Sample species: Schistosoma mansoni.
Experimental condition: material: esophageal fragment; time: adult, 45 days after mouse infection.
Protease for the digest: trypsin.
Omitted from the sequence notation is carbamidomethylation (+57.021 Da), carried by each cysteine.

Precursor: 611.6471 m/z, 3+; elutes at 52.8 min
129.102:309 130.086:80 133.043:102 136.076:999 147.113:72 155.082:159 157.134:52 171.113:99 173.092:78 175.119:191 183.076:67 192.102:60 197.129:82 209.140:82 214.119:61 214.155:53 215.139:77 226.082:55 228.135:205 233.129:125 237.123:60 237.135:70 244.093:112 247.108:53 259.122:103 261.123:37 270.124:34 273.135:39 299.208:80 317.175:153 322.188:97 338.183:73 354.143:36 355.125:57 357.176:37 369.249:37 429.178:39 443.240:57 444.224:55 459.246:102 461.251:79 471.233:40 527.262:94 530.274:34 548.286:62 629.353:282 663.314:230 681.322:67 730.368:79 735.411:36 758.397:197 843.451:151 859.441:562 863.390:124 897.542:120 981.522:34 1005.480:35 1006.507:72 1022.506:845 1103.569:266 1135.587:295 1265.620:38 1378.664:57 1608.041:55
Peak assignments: y1 +R (175.119), y2 +F (322.188), y3 +H (459.246), y5 +GL (629.353), y6 +E (758.397), y7 +T (859.441), y8 +Y (1022.506), y9 +I (1135.587), y11 +NE (1378.664), b2 +IG (171.113), b3 +G (228.135), y8-NH3 (1005.480), b7-NH3 (681.322), int(GGV) (214.119), int(NE-H2O) (226.082), int(NE) (244.093), int(NEI) (357.176), imm(Y) (136.076)
Top candidate: IGGVQNEIYTEGLHFR
Confidence: near certain, 99%
Close rivals: none in contention
PTMs: none; Molecular formula: C82H125N23O25; Explained intensity: 52%; Cleavages seen: 11 of 15; Neutral mass: 1831.919 Da; Order taken from the database: I1-G2, V4-Q5, N6-E7, G12-L13